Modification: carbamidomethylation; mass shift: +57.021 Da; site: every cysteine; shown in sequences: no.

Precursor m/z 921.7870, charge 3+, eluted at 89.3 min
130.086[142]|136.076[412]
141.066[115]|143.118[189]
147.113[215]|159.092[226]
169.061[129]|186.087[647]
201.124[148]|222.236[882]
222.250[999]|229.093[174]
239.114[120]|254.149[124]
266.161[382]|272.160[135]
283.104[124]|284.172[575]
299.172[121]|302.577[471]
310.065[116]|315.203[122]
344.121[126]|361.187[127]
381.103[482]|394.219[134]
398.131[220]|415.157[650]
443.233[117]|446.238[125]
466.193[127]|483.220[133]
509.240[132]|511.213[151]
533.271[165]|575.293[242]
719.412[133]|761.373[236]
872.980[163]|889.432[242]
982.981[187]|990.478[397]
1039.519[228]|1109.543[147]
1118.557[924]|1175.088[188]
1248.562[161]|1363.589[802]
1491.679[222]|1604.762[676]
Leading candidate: ANNDISAINFVLKDEETGAWYQHK (0.99)
Modifications: none
Elemental formula: C123H183N33O40
Matched intensity: 69%
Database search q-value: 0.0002
Protein match: alpha-amylase (KK1_014835, A0A151SX92)
Taxon: Cajanus cajan
Precursor neutral mass: 2762.339 Da
Order taken from the database: A1-N2, N3-D4, S6-A7, N9-V11, G18-A19, Y21-Q22
Fragment assignments: 147.113 = y1, 284.172 = y2, 575.293 = y4, 761.373 = y5, 889.432 = y7, 990.478 = y8, 1248.562 = y10, 1363.589 = y11, 1491.679 = y12, 1604.762 = y13, 982.981 = y16²⁺, 1039.519 = y17²⁺, 1118.557 = y19²⁺, 1175.088 = y20²⁺, 186.087 = b2, 415.157 = b4, 130.086 = y1-NH3, 266.161 = y2-H2O, 394.219 = y3-H2O, 1109.543 = y19-H2O²⁺, 169.061 = b2-NH3, 283.104 = b3-NH3, 398.131 = b4-NH3, 511.213 = b5-NH3, 201.124 = internal IS, 229.093 = internal NN, 254.149 = internal ISA-H2O, 272.160 = internal ISA, 299.172 = internal AIN, 344.121 = internal NND, 361.187 = internal NFV, 446.238 = internal AINF, 136.076 = imm(Y), 159.092 = imm(W)

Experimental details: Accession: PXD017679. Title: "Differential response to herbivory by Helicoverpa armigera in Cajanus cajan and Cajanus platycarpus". Sample: Cajanus cajan. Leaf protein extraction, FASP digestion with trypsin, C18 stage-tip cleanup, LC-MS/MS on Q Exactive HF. Sample conditions: material: leaf. Protein digestion was performed with trypsin. Recorded on Q Exactive HF.